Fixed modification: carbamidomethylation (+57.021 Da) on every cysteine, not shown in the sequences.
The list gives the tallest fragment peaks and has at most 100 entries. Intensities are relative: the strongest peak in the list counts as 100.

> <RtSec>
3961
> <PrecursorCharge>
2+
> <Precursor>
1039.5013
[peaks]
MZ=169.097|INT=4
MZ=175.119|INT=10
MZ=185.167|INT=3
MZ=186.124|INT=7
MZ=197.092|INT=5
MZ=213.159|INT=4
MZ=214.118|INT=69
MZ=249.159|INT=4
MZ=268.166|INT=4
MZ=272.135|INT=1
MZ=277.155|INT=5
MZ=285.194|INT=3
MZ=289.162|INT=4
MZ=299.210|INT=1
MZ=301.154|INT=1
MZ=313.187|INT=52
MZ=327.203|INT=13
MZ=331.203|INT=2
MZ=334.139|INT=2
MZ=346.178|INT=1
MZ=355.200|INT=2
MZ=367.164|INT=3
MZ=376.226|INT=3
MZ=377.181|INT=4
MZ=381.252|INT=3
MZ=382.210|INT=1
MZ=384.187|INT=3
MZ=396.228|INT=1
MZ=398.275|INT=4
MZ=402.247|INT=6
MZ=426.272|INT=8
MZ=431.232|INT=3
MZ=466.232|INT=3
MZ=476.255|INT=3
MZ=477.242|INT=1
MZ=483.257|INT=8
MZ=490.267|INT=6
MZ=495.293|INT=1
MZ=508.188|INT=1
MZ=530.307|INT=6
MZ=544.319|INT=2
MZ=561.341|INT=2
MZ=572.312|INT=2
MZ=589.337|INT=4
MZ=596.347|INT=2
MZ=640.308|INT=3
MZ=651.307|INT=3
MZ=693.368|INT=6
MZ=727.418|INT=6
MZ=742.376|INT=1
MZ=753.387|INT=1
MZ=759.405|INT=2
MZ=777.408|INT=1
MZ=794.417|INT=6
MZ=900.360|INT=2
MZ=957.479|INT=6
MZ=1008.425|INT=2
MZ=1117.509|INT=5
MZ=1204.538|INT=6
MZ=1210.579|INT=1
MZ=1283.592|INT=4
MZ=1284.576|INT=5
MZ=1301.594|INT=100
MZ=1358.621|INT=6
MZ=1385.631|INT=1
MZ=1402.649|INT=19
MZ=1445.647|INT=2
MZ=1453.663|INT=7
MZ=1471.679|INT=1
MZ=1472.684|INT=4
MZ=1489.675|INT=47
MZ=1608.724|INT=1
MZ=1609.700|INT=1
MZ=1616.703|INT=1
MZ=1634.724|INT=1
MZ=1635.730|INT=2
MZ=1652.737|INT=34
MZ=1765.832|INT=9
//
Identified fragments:
  175.119 y1
  185.167 internal VL-28
  186.124 a2
  197.092 b2-17
  213.159 internal VL
  214.118 b2
  249.159 internal LY-28
  272.135 y2-17
  277.155 internal LY
  285.194 a3
  289.162 y2
  313.187 b3
  327.203 internal NVL
  376.226 internal VLY
  398.275 a4
  402.247 y3
  426.272 b4
  490.267 internal NVLY
  508.188 internal PSCY
  530.307 y4
  561.341 a5
  572.312 b5-17
  589.337 b5
  651.307 y10(2+)
  693.368 y5
  759.405 b7-18
  777.408 b7
  794.417 y6
  957.479 y7
  1117.509 y8
  1204.538 y9
  1283.592 y10-18
  1301.594 y10
  1385.631 b12
  1402.649 y11
  1471.679 y12-18
  1489.675 y12
  1634.724 y13-18
  1652.737 y13
  1765.832 y14
Best hit: VNVLYSTPSCYTYQLNR
How sure: 99%
Competing matches: nothing close
Modifications: only the fixed ones | Precursor mass error: -2.8 ppm | Matched intensity: 82% | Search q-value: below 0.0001 | Source protein: alpha-mannosidase (DPMN_035724, A0A9D4M9P2) | Location: 643-659 | Measured neutral mass: 2076.988 Da | Stretches of unproven order: V1-N2

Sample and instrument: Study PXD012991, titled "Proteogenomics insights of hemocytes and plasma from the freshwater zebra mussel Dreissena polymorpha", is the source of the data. The sample analysed here came from Dreissena polymorpha. Protein cleavage by trypsin. Mass spectrometer: Q Exactive.